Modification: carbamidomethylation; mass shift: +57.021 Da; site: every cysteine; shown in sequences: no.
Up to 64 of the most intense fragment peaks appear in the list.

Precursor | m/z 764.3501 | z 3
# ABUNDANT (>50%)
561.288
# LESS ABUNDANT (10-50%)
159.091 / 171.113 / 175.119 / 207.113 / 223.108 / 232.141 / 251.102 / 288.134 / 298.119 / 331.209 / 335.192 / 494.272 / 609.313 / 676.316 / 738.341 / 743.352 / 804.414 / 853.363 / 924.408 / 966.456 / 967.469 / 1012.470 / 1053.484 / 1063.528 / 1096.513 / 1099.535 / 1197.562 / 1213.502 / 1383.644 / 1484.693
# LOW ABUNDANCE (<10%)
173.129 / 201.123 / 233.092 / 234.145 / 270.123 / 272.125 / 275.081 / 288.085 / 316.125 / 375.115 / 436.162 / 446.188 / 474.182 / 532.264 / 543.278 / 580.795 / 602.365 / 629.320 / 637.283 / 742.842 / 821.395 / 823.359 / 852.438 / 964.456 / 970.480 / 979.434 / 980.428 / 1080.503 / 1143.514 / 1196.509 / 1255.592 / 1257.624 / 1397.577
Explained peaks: 234.145 -> y(2), 335.192 -> y(3), 561.288 -> y(5), 676.316 -> y(6), 804.414 -> y(7), 967.469 -> y(8), 1096.513 -> y(9), 1197.562 -> y(10), 1383.644 -> y(11), 1484.693 -> y(12), 742.842 -> y(12)²⁺, 979.434 -> y(17)²⁺, 171.113 -> b(2), 543.278 -> y(5)-H2O, 173.129 -> int VT-CO, 201.123 -> int VT, 223.108 -> int YS-CO, 233.092 -> int YS-H2O, 251.102 -> int YS, 270.123 -> int TW-H2O, 272.125 -> int DGV, 288.085 -> int DDG, 288.134 -> int TW, 375.115 -> int SDDG
Assignment: VAYSDDGVTWTEYKDPETSK, probability 99%
Formula: C101H147N23O38
Precursor error: +0.3 ppm
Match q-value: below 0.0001
Precursor neutral mass: 2290.028 Da
Residues the ladder does not order: V1-A2, S4-V8, P16-E17, S19-K20

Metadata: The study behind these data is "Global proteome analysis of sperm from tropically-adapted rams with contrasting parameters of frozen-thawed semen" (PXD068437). Species: Ovis aries. Proteins were cut into peptides with trypsin. Measurements were performed with Q Exactive Plus as the instrument.